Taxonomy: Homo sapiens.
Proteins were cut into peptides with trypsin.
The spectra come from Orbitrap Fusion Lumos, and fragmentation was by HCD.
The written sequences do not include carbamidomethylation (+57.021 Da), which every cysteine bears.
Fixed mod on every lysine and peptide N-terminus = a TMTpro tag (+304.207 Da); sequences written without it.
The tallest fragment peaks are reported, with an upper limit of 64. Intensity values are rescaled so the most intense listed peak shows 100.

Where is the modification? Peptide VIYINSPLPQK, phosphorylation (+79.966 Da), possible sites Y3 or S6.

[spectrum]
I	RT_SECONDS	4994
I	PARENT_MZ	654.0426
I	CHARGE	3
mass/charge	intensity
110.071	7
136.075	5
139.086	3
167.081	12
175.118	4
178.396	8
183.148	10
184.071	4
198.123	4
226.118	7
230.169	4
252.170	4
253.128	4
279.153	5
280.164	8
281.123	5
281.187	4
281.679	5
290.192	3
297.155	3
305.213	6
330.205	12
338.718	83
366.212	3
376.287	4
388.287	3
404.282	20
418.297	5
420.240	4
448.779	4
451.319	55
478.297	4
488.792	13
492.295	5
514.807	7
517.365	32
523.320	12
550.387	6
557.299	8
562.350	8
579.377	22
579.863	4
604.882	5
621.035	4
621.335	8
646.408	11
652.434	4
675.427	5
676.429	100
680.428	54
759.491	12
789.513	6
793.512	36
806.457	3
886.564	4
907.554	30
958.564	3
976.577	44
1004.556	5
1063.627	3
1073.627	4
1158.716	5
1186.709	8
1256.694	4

For b3 at 680.428, b4 at 793.512 and b5 at 907.554, S6 gives a match and placement on Y3 gives none. S6 is the site: VIYINS(+79.97)PLPQK.

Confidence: 0.99
Annotation: 676.429 y3, 338.718 y3²⁺, 451.319 y1, 680.428 b3, 976.577 b6-H3PO4, 793.512 b4, 517.365 b2, 907.554 b5, 579.377 y2, 404.282 b1, 330.205 y3-NH3²⁺, 1186.709 b8-H3PO4, 562.350 y2-NH3, 226.118 int. PQ, 305.213 whole tag, 789.513 y4, 136.075 imm. Y, 281.679 y2-NH3²⁺, 1073.627 b7-H3PO4, 198.123 int. PQ-CO, 376.287 a1, 886.564 y5, 652.434 a3, 478.297 y6-H3PO4²⁺, 290.192 y2²⁺